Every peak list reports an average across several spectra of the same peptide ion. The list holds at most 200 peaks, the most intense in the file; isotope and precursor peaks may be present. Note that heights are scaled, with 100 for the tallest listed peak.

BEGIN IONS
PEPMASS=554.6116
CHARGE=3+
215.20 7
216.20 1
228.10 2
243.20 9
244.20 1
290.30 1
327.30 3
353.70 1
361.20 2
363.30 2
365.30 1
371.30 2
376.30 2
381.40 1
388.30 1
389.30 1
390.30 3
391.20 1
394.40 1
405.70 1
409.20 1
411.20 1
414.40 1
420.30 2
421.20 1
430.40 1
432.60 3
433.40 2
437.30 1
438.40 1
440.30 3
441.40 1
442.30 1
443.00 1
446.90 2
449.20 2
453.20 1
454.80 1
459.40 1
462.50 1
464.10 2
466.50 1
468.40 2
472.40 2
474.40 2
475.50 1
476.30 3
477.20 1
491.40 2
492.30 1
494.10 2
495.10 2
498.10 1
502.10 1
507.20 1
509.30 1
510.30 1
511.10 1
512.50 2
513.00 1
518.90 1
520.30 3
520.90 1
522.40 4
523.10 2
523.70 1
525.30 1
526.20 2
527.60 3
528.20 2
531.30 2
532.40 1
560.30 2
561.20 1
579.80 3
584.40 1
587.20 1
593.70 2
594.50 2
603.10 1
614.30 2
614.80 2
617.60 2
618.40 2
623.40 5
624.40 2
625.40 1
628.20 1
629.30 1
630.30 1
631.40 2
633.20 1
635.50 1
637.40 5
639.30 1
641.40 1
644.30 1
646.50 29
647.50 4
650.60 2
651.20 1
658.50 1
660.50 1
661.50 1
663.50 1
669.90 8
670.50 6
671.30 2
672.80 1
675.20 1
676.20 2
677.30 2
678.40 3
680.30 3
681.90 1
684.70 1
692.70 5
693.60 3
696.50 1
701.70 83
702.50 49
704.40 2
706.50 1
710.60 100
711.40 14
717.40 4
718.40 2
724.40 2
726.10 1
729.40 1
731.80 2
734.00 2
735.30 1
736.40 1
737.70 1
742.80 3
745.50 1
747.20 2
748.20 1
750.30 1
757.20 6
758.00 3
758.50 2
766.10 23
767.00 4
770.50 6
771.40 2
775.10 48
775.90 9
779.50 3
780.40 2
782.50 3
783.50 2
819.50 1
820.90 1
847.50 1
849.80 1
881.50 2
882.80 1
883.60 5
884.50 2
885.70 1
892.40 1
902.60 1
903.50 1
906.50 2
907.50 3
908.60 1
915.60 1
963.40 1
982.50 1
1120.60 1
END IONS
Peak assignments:
y3 +TDK	363.30
y4 +L	476.30
y5 +F	623.40
y6 +M(ox)	770.50
y7 +I	883.60
y11^2	646.50
y12^2 +Q	710.60
y13^2 +E	775.10
b2 +IE	243.20
b3 +Q	371.30
b6 +GDH	680.30
b7 +V	779.50
b7^2	390.30
b8^2 +I	446.90
b9^2 +M(ox)	520.30
b13^2	758.50
y13-18^2	766.10
a2	215.20
y4 M+1	477.20
y5 M+1	624.40
y6 M+1	771.40
y7 M+1	884.50
Ranked matches:
#1 IEQGDHVIM(ox)FLTDK [high]
Modified residues: oxidation on M9
Elemental formula: C73H116N18O24S
Protein match: Trk system potassium uptake protein TrkA (trkA, P0AGI8)
Residues: 428-441
Taxon: Escherichia coli
Residues the ladder does not order: G4-H6, T12-D13

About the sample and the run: This sample is of Escherichia coli origin. Fragmentation = CID. Expect fragment mass errors of up to 0.5 m/z.